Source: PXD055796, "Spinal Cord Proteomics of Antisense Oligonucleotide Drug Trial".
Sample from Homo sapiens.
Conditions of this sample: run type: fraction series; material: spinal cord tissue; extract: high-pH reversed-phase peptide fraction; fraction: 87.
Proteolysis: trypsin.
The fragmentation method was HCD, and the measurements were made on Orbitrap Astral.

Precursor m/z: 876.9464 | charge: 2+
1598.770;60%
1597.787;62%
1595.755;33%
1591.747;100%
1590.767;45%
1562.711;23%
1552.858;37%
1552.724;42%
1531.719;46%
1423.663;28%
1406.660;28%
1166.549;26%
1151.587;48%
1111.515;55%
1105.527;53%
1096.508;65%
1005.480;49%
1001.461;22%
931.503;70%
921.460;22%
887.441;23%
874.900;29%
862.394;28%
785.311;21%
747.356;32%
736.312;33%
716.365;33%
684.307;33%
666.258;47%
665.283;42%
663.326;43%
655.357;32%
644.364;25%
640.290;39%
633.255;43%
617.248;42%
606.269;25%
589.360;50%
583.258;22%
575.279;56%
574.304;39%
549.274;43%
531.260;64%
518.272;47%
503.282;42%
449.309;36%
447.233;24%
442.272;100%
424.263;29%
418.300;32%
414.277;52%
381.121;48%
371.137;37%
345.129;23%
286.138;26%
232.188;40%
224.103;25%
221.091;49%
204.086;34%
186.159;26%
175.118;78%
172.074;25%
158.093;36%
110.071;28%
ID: (tmtpro)-HC(cam)GYVLQPSTMR
Assignment confidence: probable
Molecular formula: C69[13C]7H122N20[15N]2O21S2
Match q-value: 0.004
From protein: 1-phosphatidylinositol 4,5-bisphosphate phosphodiesterase gamma-1 (PLCG1, P19174)
Location: 1059-1070
Taxon: Homo sapiens
Precursor neutral mass: 1751.878 Da
Residues the ladder does not order: G3-Y4, L6-M11
Peak annotations:
1598.770;60% [unassigned]
1597.787;62% [unassigned]
1595.755;33% [unassigned]
1591.747;100% [unassigned]
1590.767;45% [unassigned]
1562.711;23% [unassigned]
1552.858;37% [unassigned]
1552.724;42% [unassigned]
1531.719;46% [unassigned]
1423.663;28% [unassigned]
1406.660;28% [unassigned]
1166.549;26% [unassigned]
1151.587;48% [y10]
1111.515;55% [unassigned]
1105.527;53% [unassigned]
1096.508;65% [unassigned]
1005.480;49% [unassigned]
1001.461;22% [unassigned]
931.503;70% [y8]
921.460;22% [b5]
887.441;23% [unassigned]
874.900;29% [unassigned]
862.394;28% [unassigned]
785.311;21% [unassigned]
747.356;32% [unassigned]
736.312;33% [unassigned]
716.365;33% [unassigned]
684.307;33% [unassigned]
666.258;47% [unassigned]
665.283;42% [unassigned]
663.326;43% [unassigned]
655.357;32% [unassigned]
644.364;25% [unassigned]
640.290;39% [unassigned]
633.255;43% [unassigned]
617.248;42% [unassigned]
606.269;25% [unassigned]
589.360;50% [unassigned]
583.258;22% [unassigned]
575.279;56% [unassigned]
574.304;39% [a2]
549.274;43% [unassigned]
531.260;64% [unassigned]
518.272;47% [unassigned]
503.282;42% [unassigned]
449.309;36% [unassigned]
447.233;24% [unassigned]
442.272;100% [b1]
424.263;29% [unassigned]
418.300;32% [unassigned]
414.277;52% [a1]
381.121;48% [unassigned]
371.137;37% [unassigned]
345.129;23% [unassigned]
286.138;26% [unassigned]
232.188;40% [unassigned]
224.103;25% [unassigned]
221.091;49% [unassigned]
204.086;34% [unassigned]
186.159;26% [unassigned]
175.118;78% [y1]
172.074;25% [unassigned]
158.093;36% [y1-NH3]
110.071;28% [imm. H]